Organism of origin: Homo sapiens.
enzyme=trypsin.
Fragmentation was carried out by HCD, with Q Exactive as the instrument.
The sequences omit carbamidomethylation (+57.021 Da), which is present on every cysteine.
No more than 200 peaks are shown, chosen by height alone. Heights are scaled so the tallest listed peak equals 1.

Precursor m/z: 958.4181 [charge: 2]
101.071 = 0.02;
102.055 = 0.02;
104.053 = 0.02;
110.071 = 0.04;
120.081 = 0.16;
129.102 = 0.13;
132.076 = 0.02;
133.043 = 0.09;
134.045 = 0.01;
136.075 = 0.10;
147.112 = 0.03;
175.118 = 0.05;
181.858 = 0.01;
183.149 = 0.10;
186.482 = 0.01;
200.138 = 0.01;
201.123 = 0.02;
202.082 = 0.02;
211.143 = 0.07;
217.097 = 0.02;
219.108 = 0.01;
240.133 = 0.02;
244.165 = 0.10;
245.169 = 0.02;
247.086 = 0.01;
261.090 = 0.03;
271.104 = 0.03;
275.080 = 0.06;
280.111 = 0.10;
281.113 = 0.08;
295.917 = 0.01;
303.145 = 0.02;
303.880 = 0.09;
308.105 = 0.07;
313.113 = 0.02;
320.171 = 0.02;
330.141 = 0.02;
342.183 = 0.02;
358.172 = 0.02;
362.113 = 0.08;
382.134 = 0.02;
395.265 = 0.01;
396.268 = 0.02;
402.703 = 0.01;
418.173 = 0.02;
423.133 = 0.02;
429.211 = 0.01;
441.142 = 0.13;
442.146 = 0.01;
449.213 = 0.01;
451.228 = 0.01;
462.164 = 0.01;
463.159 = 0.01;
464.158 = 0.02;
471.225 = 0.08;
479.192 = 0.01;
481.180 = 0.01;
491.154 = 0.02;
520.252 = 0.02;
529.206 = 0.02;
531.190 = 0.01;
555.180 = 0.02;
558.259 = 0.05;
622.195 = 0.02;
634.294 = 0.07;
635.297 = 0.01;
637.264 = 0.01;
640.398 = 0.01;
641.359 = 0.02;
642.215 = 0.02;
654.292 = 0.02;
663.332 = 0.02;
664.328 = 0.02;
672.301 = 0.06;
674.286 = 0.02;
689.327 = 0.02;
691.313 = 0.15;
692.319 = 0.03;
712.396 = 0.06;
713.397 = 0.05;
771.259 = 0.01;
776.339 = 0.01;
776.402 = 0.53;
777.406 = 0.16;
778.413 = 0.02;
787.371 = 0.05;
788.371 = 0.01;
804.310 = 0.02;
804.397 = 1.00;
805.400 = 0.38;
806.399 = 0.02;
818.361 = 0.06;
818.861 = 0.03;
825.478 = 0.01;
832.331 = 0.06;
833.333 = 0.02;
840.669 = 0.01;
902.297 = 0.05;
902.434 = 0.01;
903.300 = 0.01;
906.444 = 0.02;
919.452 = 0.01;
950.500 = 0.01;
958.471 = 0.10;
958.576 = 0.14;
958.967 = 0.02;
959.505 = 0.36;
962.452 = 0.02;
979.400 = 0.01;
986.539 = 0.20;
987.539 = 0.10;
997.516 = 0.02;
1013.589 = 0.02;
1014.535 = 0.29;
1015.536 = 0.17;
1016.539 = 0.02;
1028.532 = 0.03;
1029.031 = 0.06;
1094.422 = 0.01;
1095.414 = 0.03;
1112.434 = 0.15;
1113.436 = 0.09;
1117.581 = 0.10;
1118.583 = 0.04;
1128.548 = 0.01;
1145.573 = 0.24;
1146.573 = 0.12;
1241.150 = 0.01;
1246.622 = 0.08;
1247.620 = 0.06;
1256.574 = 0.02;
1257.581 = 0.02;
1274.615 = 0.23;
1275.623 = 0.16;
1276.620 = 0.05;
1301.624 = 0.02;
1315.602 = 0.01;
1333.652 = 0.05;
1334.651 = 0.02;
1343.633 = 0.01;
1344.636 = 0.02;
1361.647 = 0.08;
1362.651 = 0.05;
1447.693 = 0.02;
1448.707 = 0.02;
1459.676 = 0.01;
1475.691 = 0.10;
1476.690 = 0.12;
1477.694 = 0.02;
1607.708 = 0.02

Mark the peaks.
102.06 (imm E); 104.05 (imm M); 120.08 (imm F); 133.04 (imm C(cam)); 134.05 (imm C(cam) M+1); 136.08 (imm Y); 183.15 (internal-LP-CO); 202.08 (internal-SN); 211.14 (internal-LP); 247.09 (internal-NC-CO); 261.09 (internal-ME); 275.08 (internal-NC); 280.11 (internal-CF-CO); 303.15 (b2-NH3); 308.11 (internal-CF); 320.17 (b2); 342.18 (internal-PIM); 362.11 (internal-SNC); 423.13 (y3-H2O); 441.14 (y3); 442.15 (y3 M+1); 449.21 (b3); 451.23 (b8 2+); 462.16 (internal-MESN); 471.23 (internal-PIME); 491.15 (internal-ESNC); 520.25 (b4); 555.18 (y4); 558.26 (internal-PIMES); 634.29 (b5); 635.30 (b5 M+1); 642.22 (y5); 672.30 (internal-PIMESN); 674.29 (b6-NH3); 691.31 (b6); 692.32 (b6 M+1); 771.26 (y6); 776.40 (a7); 777.41 (a7 M+1); 778.41 (a7 M+2); 787.37 (b7-NH3); 788.37 (b7-NH3 M+1); 804.40 (b7); 805.40 (b7 M+1); 806.40 (b7 M+2); 818.36 (b14 2+); 818.86 (b14 2+ M+1); 902.30 (y7); 903.30 (y7 M+1); 986.54 (a9); 987.54 (a9 M+1); 997.52 (b9-NH3); 1014.54 (b9); 1015.54 (b9 M+1); 1016.54 (b9 M+2); 1094.42 (y9-H2O); 1095.41 (y9-NH3); 1112.43 (y9); 1113.44 (y9 M+1); 1117.58 (a10); 1118.58 (a10 M+1); 1128.55 (b10-NH3); 1145.57 (b10); 1146.57 (b10 M+1); 1246.62 (a11); 1247.62 (a11 M+1); 1257.58 (b11-NH3); 1274.62 (b11); 1275.62 (b11 M+1); 1276.62 (b11 M+2); 1333.65 (a12); 1334.65 (a12 M+1); 1343.63 (b12-H2O); 1344.64 (b12-H2O M+1); 1361.65 (b12); 1362.65 (b12 M+1); 1447.69 (a13); 1448.71 (a13 M+1); 1475.69 (b13); 1476.69 (b13 M+1); 1477.69 (b13 M+2)

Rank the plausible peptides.
YREANGLPIMESNCFD - very high

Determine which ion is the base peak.
m/z 804.397 represents b7, namely the first 7 residues (YREANGL), charge 1+.

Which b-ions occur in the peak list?
b2, b3, b4, b5, b6, b7, b8, b9, b10, b11, b12, b13 and b14.

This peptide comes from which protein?
NADH dehydrogenase [ubiquinone] 1 beta subcomplex subunit 11, mitochondrial (NDUFB11, Q9NX14), residues 128 to 143.

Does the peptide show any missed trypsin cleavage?
The sequence shows 1: after R2.